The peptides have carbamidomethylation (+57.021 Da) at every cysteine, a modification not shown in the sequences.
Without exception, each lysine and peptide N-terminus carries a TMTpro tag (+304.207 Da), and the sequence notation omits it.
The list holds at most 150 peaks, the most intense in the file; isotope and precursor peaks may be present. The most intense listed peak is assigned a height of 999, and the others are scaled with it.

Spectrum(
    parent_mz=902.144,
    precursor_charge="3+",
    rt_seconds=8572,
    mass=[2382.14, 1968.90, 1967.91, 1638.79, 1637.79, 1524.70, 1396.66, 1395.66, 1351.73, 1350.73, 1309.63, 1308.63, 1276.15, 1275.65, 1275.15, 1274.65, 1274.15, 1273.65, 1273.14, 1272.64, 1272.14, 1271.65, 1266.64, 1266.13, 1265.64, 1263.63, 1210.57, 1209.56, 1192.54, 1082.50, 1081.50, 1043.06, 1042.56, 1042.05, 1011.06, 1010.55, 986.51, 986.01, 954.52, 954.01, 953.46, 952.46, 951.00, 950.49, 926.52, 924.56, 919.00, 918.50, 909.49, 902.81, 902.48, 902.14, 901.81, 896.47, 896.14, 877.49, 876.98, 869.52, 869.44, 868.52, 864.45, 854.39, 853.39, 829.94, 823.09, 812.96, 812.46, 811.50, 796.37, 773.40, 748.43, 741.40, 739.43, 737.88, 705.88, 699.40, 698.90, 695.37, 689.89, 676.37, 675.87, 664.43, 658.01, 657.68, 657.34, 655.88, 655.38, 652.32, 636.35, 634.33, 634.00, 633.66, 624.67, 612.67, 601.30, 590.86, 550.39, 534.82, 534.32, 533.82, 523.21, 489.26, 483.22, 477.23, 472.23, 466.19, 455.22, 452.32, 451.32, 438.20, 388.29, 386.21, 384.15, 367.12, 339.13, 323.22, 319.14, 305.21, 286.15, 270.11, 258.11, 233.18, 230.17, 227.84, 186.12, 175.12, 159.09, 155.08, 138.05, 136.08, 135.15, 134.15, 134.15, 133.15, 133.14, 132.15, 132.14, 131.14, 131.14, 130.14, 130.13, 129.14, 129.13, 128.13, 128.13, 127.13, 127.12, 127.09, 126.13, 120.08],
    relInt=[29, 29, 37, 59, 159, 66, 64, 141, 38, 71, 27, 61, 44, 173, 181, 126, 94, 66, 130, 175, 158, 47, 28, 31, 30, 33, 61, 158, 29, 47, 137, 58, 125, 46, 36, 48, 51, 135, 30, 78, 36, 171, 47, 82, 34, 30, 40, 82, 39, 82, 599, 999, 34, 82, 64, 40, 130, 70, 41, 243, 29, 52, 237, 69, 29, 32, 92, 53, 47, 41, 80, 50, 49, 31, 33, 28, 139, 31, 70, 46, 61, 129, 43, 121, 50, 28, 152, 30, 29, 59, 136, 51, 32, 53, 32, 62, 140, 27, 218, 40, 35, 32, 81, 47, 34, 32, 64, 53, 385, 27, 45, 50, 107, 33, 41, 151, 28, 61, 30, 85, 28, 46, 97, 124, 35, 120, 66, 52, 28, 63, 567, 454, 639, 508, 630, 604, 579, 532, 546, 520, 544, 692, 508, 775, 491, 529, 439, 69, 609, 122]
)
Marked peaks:
- y1+ +R, 175.12
- y3+ +WQ, 489.26
- y4+ +Y, 652.32
- y6+ +GS, 796.37
- y7+ +G, 853.39
- y8+ +V, 952.46
- y9+ +E, 1081.50
- y10+ +Q, 1209.56
- y11+ +V, 1308.63
- y12+ +S, 1395.66
- y13+ +E, 1524.70
- y14+ +L, 1637.79
- y17+ +SQD, 1967.91
- b4++, 534.32
- b5++ +L, 590.86
- b6++ +E, 655.38
- b7++ +S, 698.90
- b8++ +V, 748.43
- b9++ +Q, 812.46
- b10++ +E, 876.98
- b11++ +V, 926.52
- y2-NH3+, 286.15
- y3-NH3+, 472.23
- y10-NH3+, 1192.54
- b7-H2O++, 689.89
- b8-H2O++, 739.43
- precursor-H2O+++, 896.14
- precursor+++, 902.14
- imm. Y, 136.08
- imm. W, 159.09
- cleaved tag, 305.21
- tag reporter, 126.13
- tag reporter, 127.12
- tag reporter, 127.13
- tag reporter, 128.13
- tag reporter, 128.13
- tag reporter, 129.13
- tag reporter, 129.14
- tag reporter, 130.13
- tag reporter, 130.14
- tag reporter, 131.14
- tag reporter, 131.14
- tag reporter, 132.14
- tag reporter, 132.15
- tag reporter, 133.14
- tag reporter, 133.15
- tag reporter, 134.15
- tag reporter, 134.15
- tag reporter, 135.15
- b4++ isotope, 534.82
- b6++ isotope, 655.88
- b7++ isotope, 699.40
- b9++ isotope, 812.96
- y7+ isotope, 854.39
- b10++ isotope, 877.49
- precursor-H2O+++ isotope, 896.47
- precursor+++ isotope, 902.48
- precursor+++ 2nd isotope, 902.81
- y8+ isotope, 953.46
- y9+ isotope, 1082.50
- y10+ isotope, 1210.57
- y11+ isotope, 1309.63
- y12+ isotope, 1396.66
- y14+ isotope, 1638.79
- y17+ isotope, 1968.90
Best match: KSQDLESVQEVGGSYWQR
Estimated confidence: high
Runners-up: none found
PTMs: only the fixed ones; Elemental formula: C106[13C]14H188N28[15N]4O38; Monoisotopic mass: 2703.4113 Da; Intensity explained: 72%; Backbone bonds with an ion: 13 of 17; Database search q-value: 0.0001; From protein: HEAT repeat-containing protein 1 (HEATR1, Q9H583); Residues: 1189-1206; Measured neutral mass: 2703.410 Da

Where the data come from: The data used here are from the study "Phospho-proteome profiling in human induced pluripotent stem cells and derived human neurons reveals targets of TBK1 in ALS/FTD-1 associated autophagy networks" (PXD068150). Biological source: Homo sapiens. Recorded for this sample: method: TMTpro 18-plex, Orbitrap HCD MS2. The digesting enzyme was trypsin. The fragmentation method was HCD.